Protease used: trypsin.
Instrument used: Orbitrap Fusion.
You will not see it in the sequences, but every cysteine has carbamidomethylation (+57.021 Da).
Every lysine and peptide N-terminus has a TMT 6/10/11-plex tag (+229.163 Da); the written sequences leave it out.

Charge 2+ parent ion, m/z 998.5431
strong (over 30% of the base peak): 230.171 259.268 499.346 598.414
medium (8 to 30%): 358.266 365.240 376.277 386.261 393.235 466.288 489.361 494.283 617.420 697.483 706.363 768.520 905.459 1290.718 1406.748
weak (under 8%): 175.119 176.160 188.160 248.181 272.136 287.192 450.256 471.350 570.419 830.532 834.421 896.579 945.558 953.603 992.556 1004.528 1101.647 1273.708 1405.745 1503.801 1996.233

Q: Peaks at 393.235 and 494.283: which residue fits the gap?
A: A difference of 101.048 is observed; it matches threonine (T), residue mass 101.048.

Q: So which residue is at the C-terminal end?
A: Arginine, i.e. R.

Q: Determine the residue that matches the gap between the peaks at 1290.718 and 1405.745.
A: The interval measures 115.027 and matches asparagine (N) with deamidation, residue mass 115.027.

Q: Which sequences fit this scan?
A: YTPN(+0.98)GAAVATFTLAVNR
Conf.: very strong, 99%
Other contenders: nothing close

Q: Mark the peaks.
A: 175.119 [y(1)], 230.171 [tag ion], 272.136 [y(2)-NH3], 365.240 [a(1)], 393.235 [b(1)], 466.288 [a(2)], 494.283 [b(2)], 706.363 [b(4)], 834.421 [b(6)], 905.459 [b(7)], 992.556 [y(9)], 1004.528 [b(8)], 1290.718 [y(13)], 1405.745 [y(14)]

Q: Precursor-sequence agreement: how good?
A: Error +4.4 ppm vs. calculated m/z 998.5387.